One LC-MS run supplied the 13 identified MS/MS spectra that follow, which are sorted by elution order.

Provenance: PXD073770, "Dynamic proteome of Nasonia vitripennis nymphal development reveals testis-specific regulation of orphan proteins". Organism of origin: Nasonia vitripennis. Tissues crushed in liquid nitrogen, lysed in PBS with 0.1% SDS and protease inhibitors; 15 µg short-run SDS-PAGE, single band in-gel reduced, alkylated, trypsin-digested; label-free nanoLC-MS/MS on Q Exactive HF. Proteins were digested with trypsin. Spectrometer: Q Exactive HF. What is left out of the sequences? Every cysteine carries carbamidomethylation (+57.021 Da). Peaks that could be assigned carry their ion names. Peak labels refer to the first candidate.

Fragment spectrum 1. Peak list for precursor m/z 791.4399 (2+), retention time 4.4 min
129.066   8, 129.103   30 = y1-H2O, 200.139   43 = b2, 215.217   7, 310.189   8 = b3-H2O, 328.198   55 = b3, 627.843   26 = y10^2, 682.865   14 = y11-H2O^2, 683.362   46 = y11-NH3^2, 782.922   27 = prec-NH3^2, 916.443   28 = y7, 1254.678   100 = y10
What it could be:
  AKQPLKEQQQQQK: 90%
Monoisotopic mass: 1580.8635 Da; Bonds covered: 3 of 12; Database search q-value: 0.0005; Protein's organism: Nasonia vitripennis; Precursor neutral mass: 1580.865 Da

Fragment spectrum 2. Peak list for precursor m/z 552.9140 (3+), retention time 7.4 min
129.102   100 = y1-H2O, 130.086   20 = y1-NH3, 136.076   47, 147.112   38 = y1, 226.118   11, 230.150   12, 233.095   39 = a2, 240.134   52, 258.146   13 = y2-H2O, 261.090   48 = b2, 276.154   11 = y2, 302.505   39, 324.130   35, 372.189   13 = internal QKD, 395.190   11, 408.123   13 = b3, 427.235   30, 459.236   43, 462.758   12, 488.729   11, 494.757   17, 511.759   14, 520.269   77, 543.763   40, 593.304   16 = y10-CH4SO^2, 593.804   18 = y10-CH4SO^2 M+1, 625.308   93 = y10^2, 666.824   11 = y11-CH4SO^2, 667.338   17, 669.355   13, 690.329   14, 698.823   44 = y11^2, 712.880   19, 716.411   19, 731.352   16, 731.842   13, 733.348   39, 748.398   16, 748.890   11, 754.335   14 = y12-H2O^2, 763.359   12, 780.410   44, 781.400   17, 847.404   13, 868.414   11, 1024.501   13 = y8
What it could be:
  MEM[Oxidation]PQKDEM[Oxidation]TKEK: 99%
Monoisotopic mass: 1655.7205 Da; Bonds covered: 5 of 12; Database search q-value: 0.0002; Protein's organism: Nasonia vitripennis; Precursor neutral mass: 1655.720 Da

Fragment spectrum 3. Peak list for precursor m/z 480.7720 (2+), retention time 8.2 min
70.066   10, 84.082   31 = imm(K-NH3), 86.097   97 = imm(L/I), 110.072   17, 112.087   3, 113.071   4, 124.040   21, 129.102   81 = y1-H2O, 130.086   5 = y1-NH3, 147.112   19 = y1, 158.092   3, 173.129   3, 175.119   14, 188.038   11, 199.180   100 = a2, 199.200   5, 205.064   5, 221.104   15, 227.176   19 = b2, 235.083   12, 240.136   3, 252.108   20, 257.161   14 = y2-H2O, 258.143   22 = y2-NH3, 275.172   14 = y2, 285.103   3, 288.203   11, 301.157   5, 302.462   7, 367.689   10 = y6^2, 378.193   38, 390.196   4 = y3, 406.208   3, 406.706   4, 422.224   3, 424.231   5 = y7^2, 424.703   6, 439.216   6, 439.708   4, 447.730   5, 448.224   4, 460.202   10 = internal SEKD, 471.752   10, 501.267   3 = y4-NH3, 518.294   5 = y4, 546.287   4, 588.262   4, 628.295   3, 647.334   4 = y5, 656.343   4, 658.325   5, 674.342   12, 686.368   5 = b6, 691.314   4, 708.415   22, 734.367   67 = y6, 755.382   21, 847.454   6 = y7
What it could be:
  LISEKDQK: 99%
Monoisotopic mass: 959.5288 Da; Bonds covered: 7 of 7; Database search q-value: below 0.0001; Precursor neutral mass: 959.529 Da

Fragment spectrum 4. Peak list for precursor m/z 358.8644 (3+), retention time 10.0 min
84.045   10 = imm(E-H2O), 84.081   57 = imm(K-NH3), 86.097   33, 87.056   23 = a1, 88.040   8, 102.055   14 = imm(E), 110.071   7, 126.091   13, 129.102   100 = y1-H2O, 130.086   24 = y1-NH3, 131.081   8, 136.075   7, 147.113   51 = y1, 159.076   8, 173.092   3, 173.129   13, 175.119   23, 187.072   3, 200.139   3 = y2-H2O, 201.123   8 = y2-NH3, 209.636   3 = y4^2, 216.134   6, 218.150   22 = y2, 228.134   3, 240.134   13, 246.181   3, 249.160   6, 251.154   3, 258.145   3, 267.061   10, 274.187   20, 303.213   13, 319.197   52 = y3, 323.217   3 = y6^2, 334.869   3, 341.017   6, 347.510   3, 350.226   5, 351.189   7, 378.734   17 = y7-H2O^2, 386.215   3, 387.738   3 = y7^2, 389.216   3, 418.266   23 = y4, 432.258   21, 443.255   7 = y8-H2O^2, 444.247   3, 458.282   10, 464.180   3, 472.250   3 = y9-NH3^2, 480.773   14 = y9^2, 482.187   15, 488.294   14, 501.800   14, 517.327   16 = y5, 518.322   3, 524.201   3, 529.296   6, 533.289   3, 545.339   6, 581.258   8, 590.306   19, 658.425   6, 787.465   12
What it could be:
  NGEEKVVTAK: 99%
Monoisotopic mass: 1073.5717 Da; Bonds covered: 8 of 9; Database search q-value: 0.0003; Precursor neutral mass: 1073.571 Da
Probably co-isolated: ASKELIEKR, 3+, precursor 358.55. Ions: b2 159.076, y1 175.119, y2 303.213, y3 432.258, b5 529.296, y4 545.339, y5 658.425, y6 787.465

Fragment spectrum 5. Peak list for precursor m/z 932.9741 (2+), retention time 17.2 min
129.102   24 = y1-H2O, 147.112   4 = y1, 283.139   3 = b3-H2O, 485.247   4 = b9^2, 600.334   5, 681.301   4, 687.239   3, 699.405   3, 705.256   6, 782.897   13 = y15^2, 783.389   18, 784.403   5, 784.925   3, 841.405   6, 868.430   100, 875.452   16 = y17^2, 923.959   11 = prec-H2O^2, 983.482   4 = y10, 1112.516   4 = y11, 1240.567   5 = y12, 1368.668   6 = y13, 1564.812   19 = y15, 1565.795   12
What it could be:
  DGKPVKQESLGSNGSYAK: 90%
Monoisotopic mass: 1863.9327 Da; Bonds covered: 8 of 17; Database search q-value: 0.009; Precursor neutral mass: 1863.934 Da

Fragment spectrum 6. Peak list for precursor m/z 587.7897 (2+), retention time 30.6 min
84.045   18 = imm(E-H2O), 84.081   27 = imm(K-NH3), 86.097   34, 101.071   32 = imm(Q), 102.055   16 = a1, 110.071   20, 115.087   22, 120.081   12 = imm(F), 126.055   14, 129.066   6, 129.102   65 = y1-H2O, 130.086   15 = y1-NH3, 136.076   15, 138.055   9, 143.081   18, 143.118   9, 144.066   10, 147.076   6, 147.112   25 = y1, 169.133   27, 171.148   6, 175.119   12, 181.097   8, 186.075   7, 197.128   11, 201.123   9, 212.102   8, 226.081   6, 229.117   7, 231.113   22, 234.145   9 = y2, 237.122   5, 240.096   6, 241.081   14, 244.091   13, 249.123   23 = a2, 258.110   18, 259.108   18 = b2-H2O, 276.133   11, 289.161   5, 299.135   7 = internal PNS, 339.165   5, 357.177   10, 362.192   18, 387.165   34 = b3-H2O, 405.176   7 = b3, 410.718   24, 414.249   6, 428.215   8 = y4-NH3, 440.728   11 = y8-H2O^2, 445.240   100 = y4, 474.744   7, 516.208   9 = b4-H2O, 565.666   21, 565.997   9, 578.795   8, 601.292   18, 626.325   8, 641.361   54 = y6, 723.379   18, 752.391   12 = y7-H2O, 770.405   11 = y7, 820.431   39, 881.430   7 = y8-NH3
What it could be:
  EFQEPVPNSK: 99%
Monoisotopic mass: 1173.5666 Da; Bonds covered: 5 of 9; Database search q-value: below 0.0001; Precursor neutral mass: 1173.565 Da

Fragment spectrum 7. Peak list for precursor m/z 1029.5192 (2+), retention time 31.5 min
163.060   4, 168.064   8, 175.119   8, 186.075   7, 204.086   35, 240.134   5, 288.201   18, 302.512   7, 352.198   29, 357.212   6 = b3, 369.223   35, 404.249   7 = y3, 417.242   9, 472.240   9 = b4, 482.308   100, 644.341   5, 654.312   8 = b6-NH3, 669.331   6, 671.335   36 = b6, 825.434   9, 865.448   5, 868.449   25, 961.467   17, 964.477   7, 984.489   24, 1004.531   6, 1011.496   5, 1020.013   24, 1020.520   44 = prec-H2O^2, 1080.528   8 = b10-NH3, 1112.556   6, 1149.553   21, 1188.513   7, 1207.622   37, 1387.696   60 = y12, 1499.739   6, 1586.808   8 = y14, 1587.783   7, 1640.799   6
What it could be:
  KIDDAQPLTDEEVAEKEK: 90%
Monoisotopic mass: 2057.0164 Da; Bonds covered: 4 of 17; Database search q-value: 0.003; Protein's organism: Nasonia vitripennis; Precursor neutral mass: 2057.024 Da

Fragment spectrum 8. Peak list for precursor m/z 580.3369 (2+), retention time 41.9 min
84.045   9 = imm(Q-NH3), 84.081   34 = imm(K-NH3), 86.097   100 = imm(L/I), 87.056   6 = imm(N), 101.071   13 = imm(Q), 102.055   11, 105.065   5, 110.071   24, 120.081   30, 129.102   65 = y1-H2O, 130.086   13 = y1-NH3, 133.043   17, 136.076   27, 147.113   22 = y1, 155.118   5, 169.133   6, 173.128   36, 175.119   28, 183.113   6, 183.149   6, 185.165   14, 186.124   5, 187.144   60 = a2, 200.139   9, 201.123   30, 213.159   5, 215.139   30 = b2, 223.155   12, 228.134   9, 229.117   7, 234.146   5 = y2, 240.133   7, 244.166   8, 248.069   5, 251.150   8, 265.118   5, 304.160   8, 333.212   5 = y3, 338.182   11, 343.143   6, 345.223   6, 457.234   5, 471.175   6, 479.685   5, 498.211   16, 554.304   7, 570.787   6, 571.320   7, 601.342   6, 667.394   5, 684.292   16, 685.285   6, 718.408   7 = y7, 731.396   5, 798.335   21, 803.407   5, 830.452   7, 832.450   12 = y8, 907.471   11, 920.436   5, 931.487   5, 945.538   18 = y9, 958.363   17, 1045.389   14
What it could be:
  TILNSQGIVSK: 99%
Monoisotopic mass: 1158.6608 Da; Bonds covered: 6 of 10; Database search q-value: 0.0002; Protein's organism: Nasonia vitripennis; Precursor neutral mass: 1158.659 Da
Probably co-isolated: LSCNWCYR, 2+, precursor 579.75. Ions: y1 175.119, b2 201.123, y2 338.182, y3 498.211, y4 684.292, y5 798.335, y6 958.363

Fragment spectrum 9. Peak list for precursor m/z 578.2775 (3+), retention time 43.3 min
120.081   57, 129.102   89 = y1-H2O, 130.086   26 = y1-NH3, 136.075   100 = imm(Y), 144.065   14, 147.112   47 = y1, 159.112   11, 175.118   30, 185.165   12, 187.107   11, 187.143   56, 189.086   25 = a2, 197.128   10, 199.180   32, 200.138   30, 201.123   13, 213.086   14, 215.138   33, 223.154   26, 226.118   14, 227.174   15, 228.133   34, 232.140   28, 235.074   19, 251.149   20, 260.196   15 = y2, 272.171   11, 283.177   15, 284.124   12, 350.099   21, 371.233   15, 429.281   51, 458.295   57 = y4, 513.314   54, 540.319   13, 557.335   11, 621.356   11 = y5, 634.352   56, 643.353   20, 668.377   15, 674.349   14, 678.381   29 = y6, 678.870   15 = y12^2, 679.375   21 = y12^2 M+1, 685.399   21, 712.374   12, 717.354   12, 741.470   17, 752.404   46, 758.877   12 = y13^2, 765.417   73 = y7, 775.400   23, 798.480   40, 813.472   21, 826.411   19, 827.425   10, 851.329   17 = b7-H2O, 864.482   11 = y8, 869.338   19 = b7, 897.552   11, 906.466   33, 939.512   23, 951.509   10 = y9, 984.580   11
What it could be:
  DTCNKYSVSGYPTLK: 99%
Monoisotopic mass: 1731.8138 Da; Bonds covered: 10 of 14; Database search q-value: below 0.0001; Protein's organism: Nasonia vitripennis; Precursor neutral mass: 1731.811 Da

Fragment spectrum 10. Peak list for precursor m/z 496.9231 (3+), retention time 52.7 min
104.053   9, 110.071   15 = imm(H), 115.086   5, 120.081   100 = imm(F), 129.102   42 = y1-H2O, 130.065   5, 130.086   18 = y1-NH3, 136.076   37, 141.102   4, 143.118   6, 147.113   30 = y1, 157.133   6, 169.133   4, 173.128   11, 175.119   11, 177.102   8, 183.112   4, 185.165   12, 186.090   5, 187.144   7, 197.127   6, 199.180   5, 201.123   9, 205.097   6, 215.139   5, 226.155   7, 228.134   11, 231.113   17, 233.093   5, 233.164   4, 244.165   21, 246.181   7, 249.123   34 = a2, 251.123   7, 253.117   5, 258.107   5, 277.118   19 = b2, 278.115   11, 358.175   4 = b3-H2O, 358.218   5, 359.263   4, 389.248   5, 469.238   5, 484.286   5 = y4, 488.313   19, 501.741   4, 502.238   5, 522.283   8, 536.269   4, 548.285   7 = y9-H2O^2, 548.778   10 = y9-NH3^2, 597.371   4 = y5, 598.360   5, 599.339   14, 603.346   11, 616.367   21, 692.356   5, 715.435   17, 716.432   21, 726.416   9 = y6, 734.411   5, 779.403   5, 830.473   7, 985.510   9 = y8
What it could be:
  FEVQCVELHSLK: 99%
Monoisotopic mass: 1487.7443 Da; Bonds covered: 6 of 11; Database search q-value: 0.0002; Protein's organism: Nasonia vitripennis; Precursor neutral mass: 1487.747 Da

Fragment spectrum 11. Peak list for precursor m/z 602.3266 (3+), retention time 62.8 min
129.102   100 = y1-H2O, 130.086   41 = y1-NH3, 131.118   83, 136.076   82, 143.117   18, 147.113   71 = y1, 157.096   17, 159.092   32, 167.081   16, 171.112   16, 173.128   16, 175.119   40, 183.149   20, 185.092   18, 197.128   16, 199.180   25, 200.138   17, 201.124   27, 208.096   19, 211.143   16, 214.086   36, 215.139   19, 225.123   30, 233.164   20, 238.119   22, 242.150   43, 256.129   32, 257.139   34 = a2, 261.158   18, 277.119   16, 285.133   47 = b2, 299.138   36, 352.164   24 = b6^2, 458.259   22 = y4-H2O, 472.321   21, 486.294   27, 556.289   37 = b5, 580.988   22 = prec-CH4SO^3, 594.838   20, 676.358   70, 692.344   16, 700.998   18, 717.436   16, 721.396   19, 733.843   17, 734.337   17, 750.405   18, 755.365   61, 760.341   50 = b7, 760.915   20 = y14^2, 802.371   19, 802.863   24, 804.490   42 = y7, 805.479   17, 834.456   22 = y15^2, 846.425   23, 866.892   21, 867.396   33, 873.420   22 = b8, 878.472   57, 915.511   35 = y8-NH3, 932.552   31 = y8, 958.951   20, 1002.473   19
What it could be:
  HFSALM[Oxidation]GLQSLKDTIK: 99%
Monoisotopic mass: 1803.9553 Da; Bonds covered: 8 of 15; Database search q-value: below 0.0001; Protein's organism: Nasonia vitripennis; Precursor neutral mass: 1803.958 Da

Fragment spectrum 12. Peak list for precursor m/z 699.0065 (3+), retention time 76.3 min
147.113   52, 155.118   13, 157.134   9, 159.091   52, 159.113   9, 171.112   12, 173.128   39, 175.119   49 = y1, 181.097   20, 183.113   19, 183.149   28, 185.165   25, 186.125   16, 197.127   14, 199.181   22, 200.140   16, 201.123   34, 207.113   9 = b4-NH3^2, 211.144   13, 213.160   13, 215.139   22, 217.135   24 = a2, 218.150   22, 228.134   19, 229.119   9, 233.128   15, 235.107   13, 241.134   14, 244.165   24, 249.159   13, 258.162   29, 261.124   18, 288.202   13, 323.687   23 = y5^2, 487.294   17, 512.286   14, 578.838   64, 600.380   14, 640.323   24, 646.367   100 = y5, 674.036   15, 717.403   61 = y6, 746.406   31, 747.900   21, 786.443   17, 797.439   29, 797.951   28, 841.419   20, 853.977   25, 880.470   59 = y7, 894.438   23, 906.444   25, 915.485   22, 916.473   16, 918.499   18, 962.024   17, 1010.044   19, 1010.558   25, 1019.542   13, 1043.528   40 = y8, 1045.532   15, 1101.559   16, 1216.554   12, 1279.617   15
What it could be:
  FPGKEFCSVYYAPLNFR: 90%
Monoisotopic mass: 2094.0033 Da; Bonds covered: 5 of 16; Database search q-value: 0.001; Protein's organism: Nasonia vitripennis; Precursor neutral mass: 2093.998 Da

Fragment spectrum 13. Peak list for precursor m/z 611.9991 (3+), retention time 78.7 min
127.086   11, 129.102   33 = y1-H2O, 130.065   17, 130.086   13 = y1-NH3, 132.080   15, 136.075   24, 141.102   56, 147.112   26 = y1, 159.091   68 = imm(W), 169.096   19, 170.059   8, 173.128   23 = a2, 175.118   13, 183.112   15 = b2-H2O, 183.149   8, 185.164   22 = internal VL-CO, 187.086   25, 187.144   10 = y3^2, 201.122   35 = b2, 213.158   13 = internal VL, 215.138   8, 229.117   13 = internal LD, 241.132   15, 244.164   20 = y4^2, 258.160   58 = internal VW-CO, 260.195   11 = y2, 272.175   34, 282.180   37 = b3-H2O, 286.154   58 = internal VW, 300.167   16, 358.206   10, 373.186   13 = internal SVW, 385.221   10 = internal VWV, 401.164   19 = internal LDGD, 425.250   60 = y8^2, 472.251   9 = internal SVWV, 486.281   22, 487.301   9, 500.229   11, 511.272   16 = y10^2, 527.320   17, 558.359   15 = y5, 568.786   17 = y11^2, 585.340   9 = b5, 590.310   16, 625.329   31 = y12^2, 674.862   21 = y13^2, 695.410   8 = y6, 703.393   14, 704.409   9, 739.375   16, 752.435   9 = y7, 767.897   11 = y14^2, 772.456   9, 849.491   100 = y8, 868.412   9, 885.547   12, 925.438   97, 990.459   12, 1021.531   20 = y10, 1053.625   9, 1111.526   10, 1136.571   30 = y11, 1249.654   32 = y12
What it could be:
  LSVWVLDGDPGHANLLK: 99%
Monoisotopic mass: 1832.9785 Da; Bonds covered: 14 of 16; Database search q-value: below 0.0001; Protein's organism: Nasonia vitripennis; Precursor neutral mass: 1832.975 Da
Probably co-isolated: LWGESFFNPK, 2+, precursor 612.81. Ions: y3 358.206, y6 739.375, y7 868.412, y8 925.438